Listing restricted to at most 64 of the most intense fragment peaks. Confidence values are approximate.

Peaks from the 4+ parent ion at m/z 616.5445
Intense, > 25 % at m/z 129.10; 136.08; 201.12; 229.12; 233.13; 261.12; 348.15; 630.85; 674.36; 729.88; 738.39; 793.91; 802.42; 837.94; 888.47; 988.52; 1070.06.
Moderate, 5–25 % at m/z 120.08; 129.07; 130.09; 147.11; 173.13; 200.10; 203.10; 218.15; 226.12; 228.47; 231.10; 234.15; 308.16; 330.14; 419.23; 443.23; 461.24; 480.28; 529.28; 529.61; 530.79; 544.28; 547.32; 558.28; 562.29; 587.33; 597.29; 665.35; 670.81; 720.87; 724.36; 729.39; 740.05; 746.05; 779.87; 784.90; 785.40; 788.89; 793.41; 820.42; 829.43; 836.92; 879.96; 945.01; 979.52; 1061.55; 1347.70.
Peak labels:
m/z 120.08: immonium F
m/z 129.10: y(1)-H2O
m/z 130.09: y(1)-NH3
m/z 147.11: y(1)
m/z 203.10: a(2)
m/z 231.10: b(2)
m/z 234.15: y(2)
m/z 480.28: y(4)
m/z 558.28: y(15)+++
m/z 724.36: y(13)++
m/z 779.87: y(14)-NH3++
m/z 836.92: y(15)++
Rank 1: TETDSVGTPQSNGGMRLHDFVSK
Certainty: 90%
Modified residues: none | Calculated monoisotopic mass: 2462.1496 Da | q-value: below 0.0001 | Protein: Rac GTPase-activating protein 1 (RACGAP1, Q9H0H5) | Observed mass: 2462.149 Da | Residues the ladder does not order: T1-E2, T3-T8, P9-Q10, S11-D19, F20-V21

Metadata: Sample from Homo sapiens. Sample details: strain: HEK-293T; material: nuclear extract; extract: mNeonGreen-Trap immunoprecipitation. Proteins were cut into peptides with trypsin. Acquired on Orbitrap Exploris 480 with HCD.